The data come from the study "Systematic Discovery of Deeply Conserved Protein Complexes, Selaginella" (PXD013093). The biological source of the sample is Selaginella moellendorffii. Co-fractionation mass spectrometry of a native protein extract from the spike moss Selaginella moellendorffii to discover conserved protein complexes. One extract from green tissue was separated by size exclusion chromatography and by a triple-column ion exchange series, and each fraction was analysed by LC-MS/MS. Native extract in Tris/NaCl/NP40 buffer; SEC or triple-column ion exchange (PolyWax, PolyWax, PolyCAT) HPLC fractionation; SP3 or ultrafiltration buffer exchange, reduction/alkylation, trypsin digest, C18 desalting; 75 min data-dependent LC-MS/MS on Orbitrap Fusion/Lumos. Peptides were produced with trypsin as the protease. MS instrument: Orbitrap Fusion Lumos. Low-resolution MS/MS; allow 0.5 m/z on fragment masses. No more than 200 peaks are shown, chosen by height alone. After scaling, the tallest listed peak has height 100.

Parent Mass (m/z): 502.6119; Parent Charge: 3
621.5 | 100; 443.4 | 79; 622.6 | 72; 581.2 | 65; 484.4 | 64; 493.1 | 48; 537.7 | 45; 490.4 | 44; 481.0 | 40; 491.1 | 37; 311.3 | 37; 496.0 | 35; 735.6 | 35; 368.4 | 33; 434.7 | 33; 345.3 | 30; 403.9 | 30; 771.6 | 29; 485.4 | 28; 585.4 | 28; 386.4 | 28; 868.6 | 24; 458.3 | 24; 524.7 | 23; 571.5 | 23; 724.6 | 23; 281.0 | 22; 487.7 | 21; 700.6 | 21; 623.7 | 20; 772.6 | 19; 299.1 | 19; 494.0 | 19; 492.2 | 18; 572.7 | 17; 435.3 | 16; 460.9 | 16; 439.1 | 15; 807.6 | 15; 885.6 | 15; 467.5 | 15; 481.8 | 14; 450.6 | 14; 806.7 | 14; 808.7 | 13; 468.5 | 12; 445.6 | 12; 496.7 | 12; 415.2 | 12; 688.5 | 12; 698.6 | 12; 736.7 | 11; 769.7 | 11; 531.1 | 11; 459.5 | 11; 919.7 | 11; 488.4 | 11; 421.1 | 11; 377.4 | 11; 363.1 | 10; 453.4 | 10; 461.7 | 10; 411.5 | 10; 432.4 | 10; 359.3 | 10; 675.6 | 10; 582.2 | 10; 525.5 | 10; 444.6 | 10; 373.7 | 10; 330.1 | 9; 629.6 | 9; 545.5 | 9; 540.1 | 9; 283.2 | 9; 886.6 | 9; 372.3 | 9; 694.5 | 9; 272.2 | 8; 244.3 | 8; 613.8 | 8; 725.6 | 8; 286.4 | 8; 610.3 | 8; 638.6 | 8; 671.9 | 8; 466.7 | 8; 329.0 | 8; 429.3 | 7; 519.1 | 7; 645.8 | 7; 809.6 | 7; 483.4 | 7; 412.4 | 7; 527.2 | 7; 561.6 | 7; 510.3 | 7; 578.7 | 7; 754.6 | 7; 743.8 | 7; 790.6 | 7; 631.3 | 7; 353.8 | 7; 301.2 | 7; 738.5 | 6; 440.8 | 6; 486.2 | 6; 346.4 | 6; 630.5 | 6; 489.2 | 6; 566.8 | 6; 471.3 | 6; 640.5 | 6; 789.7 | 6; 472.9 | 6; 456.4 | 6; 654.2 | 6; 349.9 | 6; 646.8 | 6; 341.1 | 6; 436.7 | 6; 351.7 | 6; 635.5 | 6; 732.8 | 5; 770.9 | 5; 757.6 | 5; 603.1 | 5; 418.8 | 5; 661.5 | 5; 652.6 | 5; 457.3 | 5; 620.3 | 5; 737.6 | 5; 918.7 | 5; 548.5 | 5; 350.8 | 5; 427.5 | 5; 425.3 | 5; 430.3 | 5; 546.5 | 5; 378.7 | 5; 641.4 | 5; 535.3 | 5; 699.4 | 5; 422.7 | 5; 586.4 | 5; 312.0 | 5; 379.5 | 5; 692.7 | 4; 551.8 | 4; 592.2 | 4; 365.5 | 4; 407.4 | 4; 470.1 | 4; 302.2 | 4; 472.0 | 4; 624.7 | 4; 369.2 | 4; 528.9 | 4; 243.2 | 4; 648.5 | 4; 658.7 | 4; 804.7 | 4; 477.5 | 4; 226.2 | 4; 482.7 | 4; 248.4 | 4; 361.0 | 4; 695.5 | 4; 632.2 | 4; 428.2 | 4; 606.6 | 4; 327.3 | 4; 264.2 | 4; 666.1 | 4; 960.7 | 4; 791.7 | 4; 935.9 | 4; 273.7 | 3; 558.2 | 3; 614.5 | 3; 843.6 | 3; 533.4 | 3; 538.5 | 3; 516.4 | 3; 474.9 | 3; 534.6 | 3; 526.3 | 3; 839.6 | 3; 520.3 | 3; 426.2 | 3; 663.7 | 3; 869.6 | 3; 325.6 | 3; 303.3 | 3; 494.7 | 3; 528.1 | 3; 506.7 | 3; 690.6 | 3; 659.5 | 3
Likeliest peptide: SKELLEANPIYTK
Confidence: 99%
Formula: C68H112N16O22
Error: +0.1 ppm
Intensity explained: 22%
Cleavages seen: 6 of 12
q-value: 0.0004
Neutral mass: 1504.814 Da
Fragment assignments:
  311.3 y5 2+
  345.3 b3
  368.4 y6 2+
  386.4 b7 2+
  403.9 y7 2+
  411.5 y3
  443.4 b8 2+
  571.5 b5
  621.5 y5
  700.6 b6
  735.6 y6
  736.7 y6 iso1
  771.6 b7
  806.7 y7
  885.6 b8
  886.6 b8 iso1